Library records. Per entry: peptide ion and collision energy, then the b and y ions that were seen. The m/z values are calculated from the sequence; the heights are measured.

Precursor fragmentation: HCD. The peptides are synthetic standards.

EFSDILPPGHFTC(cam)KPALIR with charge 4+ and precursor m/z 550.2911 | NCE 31
1105.6187=2(y9) 958.5502=2(y8) 955.9771=1(b17++) 860.4900=2(y15++) 857.5026=1(y7)
803.9479=7(y14++) 747.4059=100(y13++) 698.8795=67(y12++) 697.4719=1(y6) 690.3715=3(y18+++)
650.3531=9(y11++) 621.8424=5(y10++) 612.3381=2(y16+++) 592.2613=3(b5) 569.3770=30(y5)
553.3130=1(y9++) 536.3011=6(y14+++) 498.6064=100(y13+++) 479.1772=2(b4) 472.3242=2(y4)
466.2555=14(y12+++) 414.8974=2(y10+++) 401.2871=2(y3) 288.2030=1(y2) 285.1921=10(y5++)
277.1183=4(b2) 233.1622=4(y6+++) 175.1190=6(y1)

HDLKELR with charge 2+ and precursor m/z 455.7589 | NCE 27
773.4516=87(y6) 736.3988=4(b6) 658.4246=88(y5) 623.3148=16(b5) 545.3406=23(y4)
494.2722=2(b4) 417.2456=7(y3) 387.2294=22(y6++) 366.1772=12(b3) 329.7159=2(y5++)
312.1610=4(b5++) 288.2030=69(y2) 253.0931=100(b2) 175.1190=14(y1)

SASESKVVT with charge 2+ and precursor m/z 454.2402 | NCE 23
820.4411=3(y8) 788.4149=48(b8) 749.4039=98(y7) 689.3464=77(b7) 662.3719=21(y6)
590.2780=22(b6) 533.3293=49(y5) 462.1831=2(b5) 446.2973=5(y4) 410.7242=3(y8++)
394.7111=4(b8++) 375.2056=17(y7++) 345.1768=8(b7++) 295.6426=2(b6++) 246.1084=15(b3)
219.1339=19(y2) 159.0764=100(b2) 120.0655=79(y1)

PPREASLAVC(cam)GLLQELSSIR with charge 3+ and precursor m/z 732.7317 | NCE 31
1364.7355=13(b13) 1275.6726=28(y11) 1251.6514=13(b12) 1138.5674=15(b11) 1115.6418=34(y10)
945.5364=76(y8) 921.5153=50(b9) 832.4523=100(y7) 823.4507=23(y15++) 822.4468=52(b8)
811.4219=22(b15++) 746.9007=14(b14++) 723.3927=18(y13++) 704.3937=75(y6) 638.3399=22(y11++)
638.3256=22(b6) 626.3293=27(b12++) 575.3511=32(y5) 569.7873=54(b11++) 541.2766=16(b10++)
473.2718=8(y8++) 462.2671=31(y4) 461.2613=16(b9++) 411.7271=46(b8++) 376.2085=16(b7++)
375.2350=21(y3) 175.1190=21(y1)

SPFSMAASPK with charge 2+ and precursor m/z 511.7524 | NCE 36
935.4655=3(y9) 838.4128=69(y8) 691.3444=100(y7) 621.2701=1(b6) 604.3123=33(y6)
550.2330=1(b5) 473.2718=25(y5) 468.2364=15(y9++) 419.1925=6(b4) 402.2347=13(y4)
332.1605=19(b3) 331.1976=41(y3) 244.1656=99(y2) 185.0921=53(b2) 147.1128=22(y1)

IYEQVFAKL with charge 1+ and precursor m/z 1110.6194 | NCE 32
997.5353=20(y8) 979.5247=8(b8) 851.4298=24(b7) 834.4720=12(y7) 780.3926=32(b6)
705.4294=12(y6) 633.3243=71(b5) 577.3708=23(y5) 534.2559=100(b4) 478.3024=62(y4)
406.1973=54(b3) 331.2340=17(y3) 277.1547=75(b2) 260.1969=35(y2)

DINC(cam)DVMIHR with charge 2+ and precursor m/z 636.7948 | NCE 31
1098.4707=1(b9) 1044.4713=100(y8) 930.4284=76(y7) 848.3277=2(b7) 770.3978=75(y6)
717.2872=8(b6) 655.3708=60(y5) 618.2188=7(b5) 579.2814=5(y9++) 556.3024=74(y4)
522.7393=51(y8++) 503.1919=5(b4) 465.7178=18(y7++) 425.2619=39(y3) 343.1612=20(b3)
312.1779=63(y2) 229.1183=39(b2) 175.1190=47(y1)